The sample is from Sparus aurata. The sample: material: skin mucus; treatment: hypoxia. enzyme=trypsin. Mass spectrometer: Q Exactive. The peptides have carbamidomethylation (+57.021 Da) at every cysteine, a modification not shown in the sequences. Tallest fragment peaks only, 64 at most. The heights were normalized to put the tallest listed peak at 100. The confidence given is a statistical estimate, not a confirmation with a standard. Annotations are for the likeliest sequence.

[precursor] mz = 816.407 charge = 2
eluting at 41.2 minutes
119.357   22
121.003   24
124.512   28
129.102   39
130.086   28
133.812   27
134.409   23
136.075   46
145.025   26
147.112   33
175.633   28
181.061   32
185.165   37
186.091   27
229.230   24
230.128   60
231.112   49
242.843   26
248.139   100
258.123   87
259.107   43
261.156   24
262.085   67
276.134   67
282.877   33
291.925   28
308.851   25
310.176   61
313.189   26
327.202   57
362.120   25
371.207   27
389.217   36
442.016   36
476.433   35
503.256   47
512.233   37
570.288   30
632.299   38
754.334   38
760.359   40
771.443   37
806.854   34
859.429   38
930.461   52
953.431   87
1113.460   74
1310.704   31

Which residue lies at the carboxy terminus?
It is lysine (K).

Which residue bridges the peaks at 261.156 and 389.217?
The residue mass of glutamine (Q) is 128.059, which matches the gap of 128.061.

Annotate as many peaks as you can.
310.176 is b3-NH3 | 327.202 is b3 | 930.461 is y8 | 503.256 is y4 | 760.359 is y6 | 129.102 is y1-H2O | 859.429 is y7 | 632.299 is y5 | 185.165 is a2 | 389.217 is y3 | 147.112 is y1 | 130.086 is y1-NH3 | 261.156 is y2

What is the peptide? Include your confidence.
LVNM[Oxidation]LDAVQENQNK
Confidence in the match: 0.99
Probable second peptide in the scan: QFIECAQNQSDYK [z=2] - 276.134 is b2 | 512.233 is y4 | 754.334 is y6 | 953.431 is y8 | 1113.460 is y9